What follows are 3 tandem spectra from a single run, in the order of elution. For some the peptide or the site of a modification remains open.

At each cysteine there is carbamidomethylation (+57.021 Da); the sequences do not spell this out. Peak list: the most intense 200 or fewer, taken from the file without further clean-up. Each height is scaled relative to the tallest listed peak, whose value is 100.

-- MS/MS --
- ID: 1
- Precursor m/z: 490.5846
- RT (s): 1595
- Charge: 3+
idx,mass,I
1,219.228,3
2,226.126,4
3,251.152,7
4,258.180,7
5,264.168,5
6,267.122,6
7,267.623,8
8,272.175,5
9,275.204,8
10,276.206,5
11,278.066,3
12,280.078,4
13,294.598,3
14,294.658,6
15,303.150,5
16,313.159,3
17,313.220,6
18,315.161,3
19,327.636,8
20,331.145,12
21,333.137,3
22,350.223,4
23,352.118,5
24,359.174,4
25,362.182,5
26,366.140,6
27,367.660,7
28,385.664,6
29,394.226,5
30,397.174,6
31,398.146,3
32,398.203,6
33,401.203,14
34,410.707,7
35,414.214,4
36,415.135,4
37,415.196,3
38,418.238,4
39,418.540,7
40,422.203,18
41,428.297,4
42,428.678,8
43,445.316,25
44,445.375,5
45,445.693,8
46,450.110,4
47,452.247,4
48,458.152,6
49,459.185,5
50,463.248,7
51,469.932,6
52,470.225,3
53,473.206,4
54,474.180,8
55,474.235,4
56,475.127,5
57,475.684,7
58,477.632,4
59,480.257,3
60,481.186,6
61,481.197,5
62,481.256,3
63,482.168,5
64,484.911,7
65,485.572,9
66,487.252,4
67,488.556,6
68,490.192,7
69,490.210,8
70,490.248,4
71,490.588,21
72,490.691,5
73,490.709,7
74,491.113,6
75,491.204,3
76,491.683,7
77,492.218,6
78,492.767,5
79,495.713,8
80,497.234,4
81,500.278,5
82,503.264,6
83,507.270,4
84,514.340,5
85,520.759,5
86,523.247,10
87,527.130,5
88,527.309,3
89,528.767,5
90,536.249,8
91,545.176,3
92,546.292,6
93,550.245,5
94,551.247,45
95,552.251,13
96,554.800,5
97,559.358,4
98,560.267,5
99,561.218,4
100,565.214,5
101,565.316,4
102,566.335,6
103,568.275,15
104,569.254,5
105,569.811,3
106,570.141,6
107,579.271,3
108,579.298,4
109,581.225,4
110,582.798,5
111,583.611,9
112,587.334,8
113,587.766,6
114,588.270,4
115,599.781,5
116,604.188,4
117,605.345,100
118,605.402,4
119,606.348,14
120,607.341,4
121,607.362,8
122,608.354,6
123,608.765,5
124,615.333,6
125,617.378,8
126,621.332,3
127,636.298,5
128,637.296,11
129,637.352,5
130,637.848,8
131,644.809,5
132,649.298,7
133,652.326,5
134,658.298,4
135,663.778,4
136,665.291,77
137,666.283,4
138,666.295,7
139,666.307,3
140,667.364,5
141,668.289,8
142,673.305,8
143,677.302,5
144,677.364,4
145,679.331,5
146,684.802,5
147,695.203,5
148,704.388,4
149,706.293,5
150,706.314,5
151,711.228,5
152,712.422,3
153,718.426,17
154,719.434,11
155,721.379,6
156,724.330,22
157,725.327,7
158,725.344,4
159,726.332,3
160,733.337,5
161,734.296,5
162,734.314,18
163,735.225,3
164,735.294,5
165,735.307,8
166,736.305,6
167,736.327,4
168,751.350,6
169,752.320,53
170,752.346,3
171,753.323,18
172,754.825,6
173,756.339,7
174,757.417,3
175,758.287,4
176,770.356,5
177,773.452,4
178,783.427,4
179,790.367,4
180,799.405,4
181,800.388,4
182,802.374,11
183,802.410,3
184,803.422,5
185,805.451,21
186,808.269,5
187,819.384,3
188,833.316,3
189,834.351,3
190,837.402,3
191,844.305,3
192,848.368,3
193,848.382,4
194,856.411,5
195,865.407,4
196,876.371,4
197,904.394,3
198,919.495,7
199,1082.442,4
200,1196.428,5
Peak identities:
* 275.20 = y2
* 445.32 = y4
* 605.35 = y5
* 718.43 = y6
* 805.45 = y7
* 919.50 = y8
* 551.25 = b5
* 665.29 = b6
* 752.32 = b7
* 865.41 = b8
* 1082.44 = b10
* 258.18 = y2-NH3
* 294.66 = y5-NH3^2
* 394.23 = y7-H2O^2
* 422.20 = b4-H2O
* 734.31 = b7-H2O
* 735.29 = b7-NH3
* 848.38 = b8-NH3
* 523.25 = a5
* 637.30 = a6
* 724.33 = a7
* 484.91 = parent-NH3^3
* 490.59 = parent^3
* 331.15 = internal ICG
* 552.25 = b5+i
* 606.35 = y5+i
* 666.30 = b6+i
* 719.43 = y6+i
* 725.33 = a7+i
* 726.33 = a7+2i
* 753.32 = b7+i
Interpretation: QPVDE[Dehydrated]NSICGLKK (35%); alternatively QPVD[Dehydrated]ENSICGLKK (35%); alternatively QPVDENS[Dehydrated]ICGLKK (15%)
Positional isomers that this scan does not fully resolve.

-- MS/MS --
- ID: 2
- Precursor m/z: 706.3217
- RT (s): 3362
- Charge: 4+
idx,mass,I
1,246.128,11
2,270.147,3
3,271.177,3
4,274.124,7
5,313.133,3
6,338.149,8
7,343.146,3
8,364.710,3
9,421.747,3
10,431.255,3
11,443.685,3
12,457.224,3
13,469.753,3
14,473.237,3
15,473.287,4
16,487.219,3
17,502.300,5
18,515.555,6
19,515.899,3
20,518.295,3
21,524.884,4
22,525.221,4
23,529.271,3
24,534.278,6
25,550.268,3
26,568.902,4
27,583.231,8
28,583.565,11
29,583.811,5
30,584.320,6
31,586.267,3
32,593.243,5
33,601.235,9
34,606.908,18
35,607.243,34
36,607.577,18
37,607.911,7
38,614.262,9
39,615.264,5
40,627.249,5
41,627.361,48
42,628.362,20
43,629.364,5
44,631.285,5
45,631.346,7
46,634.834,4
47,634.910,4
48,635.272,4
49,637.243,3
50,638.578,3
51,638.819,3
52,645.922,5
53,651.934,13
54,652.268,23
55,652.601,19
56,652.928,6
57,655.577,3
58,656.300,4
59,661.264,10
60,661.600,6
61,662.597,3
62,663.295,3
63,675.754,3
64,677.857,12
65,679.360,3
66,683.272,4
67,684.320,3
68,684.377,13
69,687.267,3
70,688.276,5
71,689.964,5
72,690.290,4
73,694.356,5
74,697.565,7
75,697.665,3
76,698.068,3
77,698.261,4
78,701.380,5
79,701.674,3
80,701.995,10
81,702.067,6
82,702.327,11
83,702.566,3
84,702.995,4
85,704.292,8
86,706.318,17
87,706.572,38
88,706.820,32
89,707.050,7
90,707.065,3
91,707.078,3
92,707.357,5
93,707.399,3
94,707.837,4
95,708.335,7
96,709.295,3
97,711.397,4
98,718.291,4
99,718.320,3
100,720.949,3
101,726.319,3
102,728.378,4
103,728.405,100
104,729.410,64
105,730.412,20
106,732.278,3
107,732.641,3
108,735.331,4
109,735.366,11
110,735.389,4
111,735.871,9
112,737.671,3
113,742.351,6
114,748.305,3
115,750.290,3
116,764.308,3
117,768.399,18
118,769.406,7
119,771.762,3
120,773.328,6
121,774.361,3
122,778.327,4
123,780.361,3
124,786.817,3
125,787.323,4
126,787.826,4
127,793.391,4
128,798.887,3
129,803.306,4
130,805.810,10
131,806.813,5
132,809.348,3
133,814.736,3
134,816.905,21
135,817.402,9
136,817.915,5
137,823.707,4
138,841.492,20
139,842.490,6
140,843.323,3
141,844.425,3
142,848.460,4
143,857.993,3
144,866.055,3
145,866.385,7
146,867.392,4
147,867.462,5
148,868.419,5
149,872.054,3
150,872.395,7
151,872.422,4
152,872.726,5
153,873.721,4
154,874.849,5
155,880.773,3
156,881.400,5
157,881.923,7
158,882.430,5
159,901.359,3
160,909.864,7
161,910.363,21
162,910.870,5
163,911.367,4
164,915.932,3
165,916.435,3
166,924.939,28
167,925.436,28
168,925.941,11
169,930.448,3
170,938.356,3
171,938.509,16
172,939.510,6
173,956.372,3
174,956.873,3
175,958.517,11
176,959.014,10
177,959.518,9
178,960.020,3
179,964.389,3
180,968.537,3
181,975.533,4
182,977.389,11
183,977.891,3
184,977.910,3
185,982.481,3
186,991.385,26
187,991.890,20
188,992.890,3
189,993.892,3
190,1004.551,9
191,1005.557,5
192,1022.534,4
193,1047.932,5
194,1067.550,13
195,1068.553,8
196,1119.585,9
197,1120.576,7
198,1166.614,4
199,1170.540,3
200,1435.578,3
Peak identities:
* 473.29 = y4
* 627.36 = y6
* 728.41 = y7
* 364.71 = y7^2
* 841.49 = y8
* 1004.55 = y9
* 1119.59 = y10
* 694.36 = y12^2
* 550.27 = y14^3
* 868.42 = y15^2
* 872.05 = y22^3
* 338.15 = b3
* 614.26 = b5
* 742.35 = b6
* 1435.58 = b12
* 718.29 = b12^2
* 786.82 = b13^2
* 524.88 = b13^3
* 909.86 = b15^2
* 606.91 = b15^3
* 991.39 = b16^2
* 661.26 = b16^3
* 1047.93 = b17^2
* 732.64 = b18^3
* 271.18 = y2-NH3
* 270.15 = y5-NH3^2
* 709.30 = b12-H2O^2
* 901.36 = b15-NH3^2
* 586.27 = a5
* 702.07 = parent-NH3^4
* 706.32 = parent^4
* 525.22 = b13^3+i
* 607.24 = b15^3+i
* 607.58 = b15^3+2i
* 607.91 = b15^3+3i
* 615.26 = b5+i
* 628.36 = y6+i
* 629.36 = y6+2i
* 661.60 = b16^3+i
* 706.57 = parent^4+i
* 706.82 = parent^4+2i
* 707.07 = parent^4+3i
* 707.08 = parent^4+3i
* 729.41 = y7+i
* 730.41 = y7+2i
* 787.32 = b13^2+i
* 787.83 = b13^2+2i
* 842.49 = y8+i
* 872.40 = y22^3+i
* 872.73 = y22^3+2i
* 991.89 = b16^2+i
* 1005.56 = y9+i
Interpretation: AHEFEKDDDSNFHMDYITAT[Dehydrated]ANLR (85%)
Mass error: +6.2 ppm; Explained intensity: 44%

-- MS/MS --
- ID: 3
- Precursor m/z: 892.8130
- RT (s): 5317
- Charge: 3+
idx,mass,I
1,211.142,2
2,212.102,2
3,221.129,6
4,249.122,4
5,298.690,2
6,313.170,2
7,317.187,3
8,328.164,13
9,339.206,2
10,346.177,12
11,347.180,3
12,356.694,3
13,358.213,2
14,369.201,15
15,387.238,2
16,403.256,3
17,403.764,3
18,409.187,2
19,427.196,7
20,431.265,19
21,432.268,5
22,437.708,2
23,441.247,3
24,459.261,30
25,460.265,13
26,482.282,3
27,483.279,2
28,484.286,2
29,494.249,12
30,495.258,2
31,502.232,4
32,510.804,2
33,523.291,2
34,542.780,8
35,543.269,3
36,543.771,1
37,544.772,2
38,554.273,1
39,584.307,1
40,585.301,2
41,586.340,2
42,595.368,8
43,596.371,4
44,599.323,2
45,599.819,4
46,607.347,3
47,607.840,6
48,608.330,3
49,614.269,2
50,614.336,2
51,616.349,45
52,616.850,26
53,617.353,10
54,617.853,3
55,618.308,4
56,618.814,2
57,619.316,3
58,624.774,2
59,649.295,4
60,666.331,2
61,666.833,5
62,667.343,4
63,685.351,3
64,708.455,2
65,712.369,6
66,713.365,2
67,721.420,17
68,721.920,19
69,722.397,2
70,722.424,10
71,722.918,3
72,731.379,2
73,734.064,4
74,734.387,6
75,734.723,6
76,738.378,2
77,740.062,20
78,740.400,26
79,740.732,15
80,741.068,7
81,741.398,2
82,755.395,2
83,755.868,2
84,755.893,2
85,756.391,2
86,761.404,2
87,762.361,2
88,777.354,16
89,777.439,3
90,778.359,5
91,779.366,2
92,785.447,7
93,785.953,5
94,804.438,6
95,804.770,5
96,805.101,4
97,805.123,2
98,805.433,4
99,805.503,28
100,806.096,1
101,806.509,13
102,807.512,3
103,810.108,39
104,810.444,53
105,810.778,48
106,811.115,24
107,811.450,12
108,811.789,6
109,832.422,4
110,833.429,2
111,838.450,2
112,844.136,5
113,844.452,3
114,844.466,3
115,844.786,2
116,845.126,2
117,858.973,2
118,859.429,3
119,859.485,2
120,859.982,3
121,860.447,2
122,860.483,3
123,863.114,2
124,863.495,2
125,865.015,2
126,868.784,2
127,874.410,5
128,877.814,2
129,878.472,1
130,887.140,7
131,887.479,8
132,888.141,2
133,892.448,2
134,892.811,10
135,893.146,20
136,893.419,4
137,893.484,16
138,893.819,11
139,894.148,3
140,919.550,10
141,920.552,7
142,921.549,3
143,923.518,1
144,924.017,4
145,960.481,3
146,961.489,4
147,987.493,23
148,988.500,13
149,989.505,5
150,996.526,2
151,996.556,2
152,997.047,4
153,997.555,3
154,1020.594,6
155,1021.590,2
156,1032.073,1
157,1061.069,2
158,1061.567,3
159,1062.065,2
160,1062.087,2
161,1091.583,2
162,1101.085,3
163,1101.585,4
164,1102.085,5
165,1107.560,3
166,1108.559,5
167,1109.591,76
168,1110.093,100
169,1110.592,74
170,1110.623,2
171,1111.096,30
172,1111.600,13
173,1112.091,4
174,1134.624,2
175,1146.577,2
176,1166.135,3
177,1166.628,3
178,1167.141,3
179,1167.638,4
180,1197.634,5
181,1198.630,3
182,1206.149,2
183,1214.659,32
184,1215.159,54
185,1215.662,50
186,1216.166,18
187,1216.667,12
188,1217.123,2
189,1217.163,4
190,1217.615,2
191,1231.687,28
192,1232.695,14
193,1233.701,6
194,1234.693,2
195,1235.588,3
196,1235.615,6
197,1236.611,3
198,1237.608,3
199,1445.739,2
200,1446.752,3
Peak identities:
* 369.20 = y3
* 482.28 = y4
* 595.37 = y5
* 708.46 = y6
* 805.50 = y7
* 403.26 = y7^2
* 919.55 = y8
* 1020.59 = y9
* 510.80 = y9^2
* 249.12 = b2
* 586.34 = y11-NH3^2
* 221.13 = a2
* 596.37 = y5+i
* 806.51 = y7+i
* 807.51 = y7+2i
* 920.55 = y8+i
* 921.55 = y8+2i
* 1021.59 = y9+i
Interpretation: FTHIPEFQFEPLPATNPILIGHR selected as M+2 (65%)

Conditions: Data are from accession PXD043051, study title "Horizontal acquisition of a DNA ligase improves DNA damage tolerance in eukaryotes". Organism(s): Adineta vaga. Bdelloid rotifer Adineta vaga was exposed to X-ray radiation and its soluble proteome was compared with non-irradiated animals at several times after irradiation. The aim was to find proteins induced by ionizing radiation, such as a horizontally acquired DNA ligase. Soluble protein extraction by Dounce lysis, dialysis, FASP tryptic digestion, nanoUHPLC (C18 25 cm) on timsTOF Pro (Bruker) nanoLC-MS/MS. The peptides result from digestion with trypsin. For these measurements the instrument was timsTOF Pro.